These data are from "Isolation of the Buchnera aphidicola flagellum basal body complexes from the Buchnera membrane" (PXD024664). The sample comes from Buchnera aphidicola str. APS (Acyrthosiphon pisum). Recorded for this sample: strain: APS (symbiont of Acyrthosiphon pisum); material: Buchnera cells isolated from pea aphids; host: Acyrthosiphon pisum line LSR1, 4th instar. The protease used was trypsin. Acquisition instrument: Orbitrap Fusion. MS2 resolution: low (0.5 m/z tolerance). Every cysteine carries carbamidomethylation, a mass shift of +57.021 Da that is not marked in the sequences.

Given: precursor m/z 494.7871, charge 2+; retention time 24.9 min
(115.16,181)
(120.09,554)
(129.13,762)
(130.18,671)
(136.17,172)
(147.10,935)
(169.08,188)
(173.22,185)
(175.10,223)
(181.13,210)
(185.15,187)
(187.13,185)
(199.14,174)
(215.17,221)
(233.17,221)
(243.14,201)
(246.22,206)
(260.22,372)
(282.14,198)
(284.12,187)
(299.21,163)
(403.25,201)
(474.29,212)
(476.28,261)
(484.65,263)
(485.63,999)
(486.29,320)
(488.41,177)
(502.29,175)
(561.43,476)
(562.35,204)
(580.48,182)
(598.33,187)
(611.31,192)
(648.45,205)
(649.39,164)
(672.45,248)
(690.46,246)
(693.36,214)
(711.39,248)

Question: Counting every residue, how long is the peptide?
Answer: Its length is 9 residues.

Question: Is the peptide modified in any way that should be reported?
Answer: Modifications to report: none.

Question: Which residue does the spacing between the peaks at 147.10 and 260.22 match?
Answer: With a residue mass of 113.08, leucine or isoleucine (L/I) matches the gap of 113.12.

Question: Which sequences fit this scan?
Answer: QGLESTIIK
Certainty: near certain, 99%
Alternatives: none in contention

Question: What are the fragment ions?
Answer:
  485.63 p-H2O^2+
  147.10 y1
  129.13 y1-H2O
  561.43 y5
  260.22 y2
  672.45 y6-H2O
  711.39 b7-H2O
  690.46 y6
  474.29 y4
  562.35 y5 M+1
  243.14 y2-NH3
  282.14 b3-NH3
  169.08 b2-NH3
  598.33 b6-H2O
  299.21 b3

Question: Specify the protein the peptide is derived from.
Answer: Mannitol-1-phosphate 5-dehydrogenase (mtlD, P57634), residues 351 to 359.

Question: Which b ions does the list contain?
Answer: b3.

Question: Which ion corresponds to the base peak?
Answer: At m/z 485.63 the ion is p-H2O^2+, which denotes the whole peptide after loss of water.